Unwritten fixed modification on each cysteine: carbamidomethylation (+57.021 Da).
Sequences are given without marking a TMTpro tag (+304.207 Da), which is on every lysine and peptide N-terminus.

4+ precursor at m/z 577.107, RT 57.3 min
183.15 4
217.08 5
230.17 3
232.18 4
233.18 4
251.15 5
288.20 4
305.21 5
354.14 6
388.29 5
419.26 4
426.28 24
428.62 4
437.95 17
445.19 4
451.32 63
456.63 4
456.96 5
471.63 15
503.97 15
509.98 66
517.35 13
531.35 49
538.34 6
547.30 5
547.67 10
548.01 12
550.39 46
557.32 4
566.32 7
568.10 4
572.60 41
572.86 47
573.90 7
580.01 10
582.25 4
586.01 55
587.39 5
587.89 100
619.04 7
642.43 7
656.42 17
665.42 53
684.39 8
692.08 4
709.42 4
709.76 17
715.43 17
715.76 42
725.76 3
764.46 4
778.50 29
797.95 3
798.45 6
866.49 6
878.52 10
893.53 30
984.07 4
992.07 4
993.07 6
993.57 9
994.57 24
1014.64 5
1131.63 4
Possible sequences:
#1 NKPILHTDLDVK 0.99
Modifications: only the fixed ones; Calculated mass: 2304.3987 Da; Share of listed intensity explained: 75%; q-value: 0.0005; Protein match: CCR4-NOT transcription complex subunit 1 (Cnot1, Q6ZQ08); Residues: 1206-1217; Protein's organism: Mus musculus; Observed mass: 2304.399 Da; Order taken from the database: P3-I4
Fragment ions: 217.08 (int(TD)) | 251.15 (int(LH)) | 305.21 (whole tag) | 354.14 (int(HTD)) | 419.26 (b1) | 426.28 (b2++) | 437.95 (b6+++) | 445.19 (int(TDLD)) | 451.32 (y1) | 471.63 (b7+++) | 509.98 (b8+++) | 531.35 (b4++) | 547.67 (b9+++) | 548.01 (b9+++ isotope) | 550.39 (y2) | 557.32 (y7-H2O++) | 566.32 (y7++) | 572.60 (p-H2O++++) | 572.86 (p-NH3++++) | 586.01 (b10+++) | 587.89 (b5++) | 619.04 (b11+++) | 656.42 (b6++) | 665.42 (y3) | 764.46 (b8++) | 778.50 (y4) | 878.52 (b10++) | 893.53 (y5) | 994.57 (y6) | 1131.63 (y7)

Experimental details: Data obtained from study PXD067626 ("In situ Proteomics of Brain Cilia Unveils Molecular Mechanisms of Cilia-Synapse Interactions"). Derived from Mus musculus. The sample: extract: streptavidin-enriched biotinylated proteins; fraction: fraction 8. Digestion of the proteins employed trypsin. The peptide ions were fragmented by HCD.